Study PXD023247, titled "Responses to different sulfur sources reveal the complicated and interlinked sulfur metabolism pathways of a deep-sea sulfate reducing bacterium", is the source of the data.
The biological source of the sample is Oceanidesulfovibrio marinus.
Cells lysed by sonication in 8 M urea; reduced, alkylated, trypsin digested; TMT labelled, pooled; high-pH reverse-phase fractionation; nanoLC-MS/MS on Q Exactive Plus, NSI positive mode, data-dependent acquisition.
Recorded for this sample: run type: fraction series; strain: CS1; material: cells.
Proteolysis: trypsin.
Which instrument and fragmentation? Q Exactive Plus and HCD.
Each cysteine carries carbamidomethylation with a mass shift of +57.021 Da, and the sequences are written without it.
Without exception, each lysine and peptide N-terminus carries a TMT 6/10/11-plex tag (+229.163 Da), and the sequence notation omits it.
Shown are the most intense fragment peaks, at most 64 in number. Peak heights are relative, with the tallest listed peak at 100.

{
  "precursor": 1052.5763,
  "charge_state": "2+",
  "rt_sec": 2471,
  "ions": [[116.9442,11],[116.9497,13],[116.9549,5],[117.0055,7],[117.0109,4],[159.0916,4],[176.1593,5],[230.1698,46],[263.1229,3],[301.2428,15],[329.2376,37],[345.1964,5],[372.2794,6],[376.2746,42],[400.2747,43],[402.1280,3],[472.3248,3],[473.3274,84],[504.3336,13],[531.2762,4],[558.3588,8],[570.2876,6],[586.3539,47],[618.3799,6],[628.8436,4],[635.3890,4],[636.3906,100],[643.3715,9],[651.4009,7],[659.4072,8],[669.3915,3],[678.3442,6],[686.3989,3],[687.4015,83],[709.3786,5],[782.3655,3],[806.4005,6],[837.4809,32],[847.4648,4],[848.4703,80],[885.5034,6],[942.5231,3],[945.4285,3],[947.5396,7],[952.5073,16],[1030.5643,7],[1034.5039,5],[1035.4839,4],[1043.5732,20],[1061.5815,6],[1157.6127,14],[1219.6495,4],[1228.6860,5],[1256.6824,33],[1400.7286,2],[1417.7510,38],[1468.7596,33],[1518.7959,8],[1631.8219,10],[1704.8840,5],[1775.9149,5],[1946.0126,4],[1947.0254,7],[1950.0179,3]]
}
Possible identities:
1. VAWTPTGTNVPDYPK - very high, 99%
Bonds covered: 12 of 14; Precursor neutral mass: 2103.138 Da; Residues whose order the peaks leave open: P5-T6, P11-D12
Ions assigned:
Imm-W: 159.0916
whole tag: 230.1698
a(1)+: 301.2428
b(1)+: 329.2376
a(2)+: 372.2794
y(1)+: 376.2746
b(2)+: 400.2747
y(2)+: 473.3274
a(3)+: 558.3588
int. PTGTNV: 570.2876
b(3)+: 586.3539
y(3)-H2O+: 618.3799
y(3)+: 636.3906
a(4)+: 659.4072
b(4)-H2O+: 669.3915
b(4)+: 687.4015
y(11)++: 709.3786
y(5)+: 848.4703
b(6)+: 885.5034
b(7)+: 942.5231
y(6)+: 947.5396
b(8)+: 1043.5732
y(7)+: 1061.5815
b(9)+: 1157.6127
y(9)+: 1219.6495
a(10)+: 1228.6860
b(10)+: 1256.6824
y(11)-NH3+: 1400.7286
y(11)+: 1417.7510
b(12)+: 1468.7596
y(12)+: 1518.7959
b(13)+: 1631.8219
y(13)+: 1704.8840
y(14)+: 1775.9149